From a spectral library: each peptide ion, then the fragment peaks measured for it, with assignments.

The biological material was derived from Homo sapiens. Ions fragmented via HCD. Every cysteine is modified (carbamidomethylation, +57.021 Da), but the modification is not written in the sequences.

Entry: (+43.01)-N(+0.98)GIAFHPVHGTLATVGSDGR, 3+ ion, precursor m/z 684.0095
```
pic 120.080 intensité 92 immonium F
pic 129.102 intensité 166
pic 143.118 intensité 166 internal GI-CO
pic 147.112 intensité 90
pic 158.092 intensité 76 y1-NH3
pic 159.040 intensité 252 b1
pic 171.113 intensité 95 internal GI
pic 172.071 intensité 76
pic 173.128 intensité 82
pic 175.119 intensité 199 y1
pic 187.144 intensité 241 internal TL-CO
pic 195.087 intensité 95 internal HG
pic 204.134 intensité 124
pic 215.139 intensité 161 internal TL
pic 216.061 intensité 605 b2
pic 232.140 intensité 1000 y2
pic 235.118 intensité 161 internal HP
pic 240.134 intensité 72 internal TVG-H2O
pic 257.139 intensité 75 internal FH-CO
pic 258.145 intensité 112 internal TVG
pic 265.129 intensité 71
pic 283.139 intensité 207
pic 285.135 intensité 216 internal FH
pic 301.150 intensité 226 a3
pic 311.135 intensité 91 b3-H2O
pic 316.176 intensité 140
pic 318.092 intensité 115
pic 322.150 intensité 110
pic 329.145 intensité 472 b3
pic 334.187 intensité 184 internal HPV
pic 338.160 intensité 107
pic 356.171 intensité 374 internal AFH
pic 367.196 intensité 69
pic 370.135 intensité 77
pic 383.156 intensité 82 b4-NH3
pic 392.237 intensité 97
pic 400.182 intensité 285 b4
pic 451.229 intensité 121
pic 474.246 intensité 98
pic 481.254 intensité 115 internal FHPV
pic 487.747 intensité 76
pic 491.220 intensité 854 y5
pic 492.256 intensité 99 internal PVHGT
pic 500.261 intensité 91
pic 500.735 intensité 79 b9-NH3(2+)
pic 516.254 intensité 166
pic 537.758 intensité 92 b10(2+)
pic 541.237 intensité 108
pic 552.293 intensité 91
pic 557.774 intensité 102
pic 558.269 intensité 129
pic 560.316 intensité 78
pic 566.254 intensité 114
pic 566.779 intensité 221
pic 570.767 intensité 72
pic 576.791 intensité 172 y12-H2O(2+)
pic 579.277 intensité 187 b11-H2O(2+)
pic 585.795 intensité 189 y12(2+)
pic 586.297 intensité 209 y12(2+) 13C
pic 588.282 intensité 104 b11(2+)
pic 590.288 intensité 554 y6
pic 629.338 intensité 309
pic 635.331 intensité 68 y13(2+)
pic 640.320 intensité 112
pic 641.304 intensité 151
pic 645.326 intensité 119
pic 674.855 intensité 95 y14-H2O(2+)
pic 680.847 intensité 68
pic 691.336 intensité 958 y7
pic 695.299 intensité 208
pic 743.381 intensité 189 y15-H2O(2+)
pic 743.882 intensité 218 y15-H2O(2+) 13C
pic 752.388 intensité 124 y15(2+)
pic 752.886 intensité 136 y15(2+) 13C
pic 762.373 intensité 941 y8
pic 766.392 intensité 144
pic 775.928 intensité 108
pic 826.421 intensité 80
pic 829.415 intensité 74
pic 837.421 intensité 110
pic 852.437 intensité 78 a8
pic 857.448 intensité 70 y9-H2O
pic 861.431 intensité 125 y17(2+)
pic 861.941 intensité 181 y17(2+) 13C
pic 865.402 intensité 256
pic 875.458 intensité 354 y9
pic 880.433 intensité 74 b8
pic 936.441 intensité 85
pic 937.452 intensité 92
pic 938.466 intensité 93
pic 960.504 intensité 91
pic 968.527 intensité 76
pic 976.505 intensité 177 y10
pic 1033.526 intensité 551 y11
pic 1170.584 intensité 238 y12
pic 1269.650 intensité 73 y13
pic 1270.660 intensité 74 y13 13C
pic 1316.741 intensité 85
pic 1348.700 intensité 80 y14-H2O
pic 1366.704 intensité 416 y14
```
Estimated confidence: 0.99